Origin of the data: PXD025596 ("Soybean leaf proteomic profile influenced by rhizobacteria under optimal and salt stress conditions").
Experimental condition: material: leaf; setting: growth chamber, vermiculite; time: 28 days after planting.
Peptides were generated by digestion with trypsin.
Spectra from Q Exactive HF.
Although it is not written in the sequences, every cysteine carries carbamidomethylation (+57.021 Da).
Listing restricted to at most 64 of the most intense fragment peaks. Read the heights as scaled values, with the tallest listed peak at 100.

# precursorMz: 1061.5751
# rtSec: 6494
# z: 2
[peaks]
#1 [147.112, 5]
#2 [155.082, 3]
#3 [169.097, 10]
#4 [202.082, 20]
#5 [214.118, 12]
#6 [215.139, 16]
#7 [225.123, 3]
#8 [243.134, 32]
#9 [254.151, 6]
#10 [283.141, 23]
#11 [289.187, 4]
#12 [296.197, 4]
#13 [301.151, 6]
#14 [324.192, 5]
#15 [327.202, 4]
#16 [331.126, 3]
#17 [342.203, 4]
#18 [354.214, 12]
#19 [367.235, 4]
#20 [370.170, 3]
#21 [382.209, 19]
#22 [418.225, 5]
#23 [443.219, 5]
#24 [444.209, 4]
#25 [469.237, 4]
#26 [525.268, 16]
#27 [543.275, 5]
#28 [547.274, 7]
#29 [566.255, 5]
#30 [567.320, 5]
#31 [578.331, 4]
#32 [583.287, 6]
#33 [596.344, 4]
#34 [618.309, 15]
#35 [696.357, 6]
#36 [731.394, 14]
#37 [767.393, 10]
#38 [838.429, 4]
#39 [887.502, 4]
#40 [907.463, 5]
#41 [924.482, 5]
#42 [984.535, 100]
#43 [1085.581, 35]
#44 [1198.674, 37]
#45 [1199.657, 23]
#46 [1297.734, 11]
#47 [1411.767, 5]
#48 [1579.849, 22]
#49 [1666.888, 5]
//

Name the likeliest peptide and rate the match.
ELVNSPANVLTPGVLAEEAAK - confident, 99%

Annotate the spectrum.
* 984.535 = y10
* 1198.674 = y12
* 1085.581 = y11
* 243.134 = b2
* 283.141 = internal PAN
* 1579.849 = y16
* 202.082 = internal NS
* 382.209 = internal PANV
* 215.139 = a2
* 525.268 = b5-H2O
* 618.309 = y6
* 731.394 = y7
* 214.118 = internal VN
* 1297.734 = y13
* 169.097 = internal PA
* 547.274 = y5
* 254.151 = internal PGV
* 301.151 = internal VNS
* 1411.767 = y14
* 418.225 = y4
* 147.112 = y1
* 907.463 = b9-NH3
* 324.192 = b3-H2O
* 543.275 = b5
* 924.482 = b9
* 1666.888 = y17
* 596.344 = internal PANVLT
* 289.187 = y3
* 367.235 = internal PGVL
* 327.202 = internal LVN
* 342.203 = b3
* 370.170 = internal NSPA
* 225.123 = b2-H2O
* 155.082 = internal PG